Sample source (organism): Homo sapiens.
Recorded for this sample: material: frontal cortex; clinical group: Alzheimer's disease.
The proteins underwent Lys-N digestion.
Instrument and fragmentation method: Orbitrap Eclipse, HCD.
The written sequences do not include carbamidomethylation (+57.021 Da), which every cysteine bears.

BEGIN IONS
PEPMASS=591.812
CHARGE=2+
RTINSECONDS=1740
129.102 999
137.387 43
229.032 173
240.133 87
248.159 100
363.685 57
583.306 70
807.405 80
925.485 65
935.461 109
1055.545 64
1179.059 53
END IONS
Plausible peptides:
#1 KEGVMYVGAKT (good, 90%)
Modified residues: none; Molecular formula: C52H87N13O16S; Cleavages seen: 3 of 10; Source protein: Gamma-synuclein (SNCG, O76070); Position in protein: 34-44; Protein's organism: Homo sapiens; Observed mass: 1181.609 Da
Annotated peaks:
b2-H2O: 240.133
y2: 248.159
precursor-NH3++: 583.306
b7: 807.405
y9: 925.485
b9: 935.461